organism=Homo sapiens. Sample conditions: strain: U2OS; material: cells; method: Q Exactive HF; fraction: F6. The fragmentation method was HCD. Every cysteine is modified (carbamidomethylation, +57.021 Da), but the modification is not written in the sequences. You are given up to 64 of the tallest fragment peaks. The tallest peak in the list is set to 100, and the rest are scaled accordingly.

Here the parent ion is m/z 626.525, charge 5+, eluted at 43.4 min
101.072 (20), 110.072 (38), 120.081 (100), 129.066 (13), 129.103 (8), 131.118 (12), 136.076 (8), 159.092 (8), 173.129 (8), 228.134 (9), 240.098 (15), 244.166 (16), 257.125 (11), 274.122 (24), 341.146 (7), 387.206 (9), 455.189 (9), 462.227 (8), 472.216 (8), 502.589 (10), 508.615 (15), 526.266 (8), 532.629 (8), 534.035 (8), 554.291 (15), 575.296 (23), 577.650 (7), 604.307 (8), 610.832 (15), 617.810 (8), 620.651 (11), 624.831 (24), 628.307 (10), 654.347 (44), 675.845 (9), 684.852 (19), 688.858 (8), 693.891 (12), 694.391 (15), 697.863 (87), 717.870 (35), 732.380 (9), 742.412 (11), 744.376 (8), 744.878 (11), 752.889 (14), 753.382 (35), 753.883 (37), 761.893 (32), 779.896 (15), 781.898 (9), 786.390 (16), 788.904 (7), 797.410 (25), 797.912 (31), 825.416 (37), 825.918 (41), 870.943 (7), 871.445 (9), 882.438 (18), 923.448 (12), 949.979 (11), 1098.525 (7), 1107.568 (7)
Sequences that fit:
1. (ac)-SSTRICLKELGTFAQSSIALHHQYNPK	fairly confident
2. SSTRICLK(ac)ELGTFAQSSIALHHQYNPK	doubtful
The fragments leave the site open.
Chemical formula: C137H218N40O42S | Monoisotopic mass: 3127.5873 Da | Protein: YY1-associated protein 1 (YY1AP1, Q9H869) | Residues whose order the peaks leave open: S1-L10, G11-T12, A19-L20, H22-N25, P26-K27
What each peak is (first sequence):
Imm-Q: 101.07
Imm-H: 110.07
Imm-F: 120.08
y1-H2O: 129.10
Imm-Y: 136.08
y2: 244.17
internal-IC: 274.12
internal-ICL: 387.21
y7^2: 462.23
y9^2: 554.29
y10^2: 610.83
y11^2: 654.35
y12-H2O^2: 688.86
y12^2: 697.86
y13-H2O^2: 752.89
y13-NH3^2: 753.38
y13-NH3^2 iso1: 753.88
y13^2: 761.89
y6: 786.39
y14-NH3^2: 788.90
y14^2: 797.41
y14^2 iso1: 797.91
y15^2: 870.94
y15^2 iso1: 871.45
y7: 923.45
y17^2: 949.98
y9: 1107.57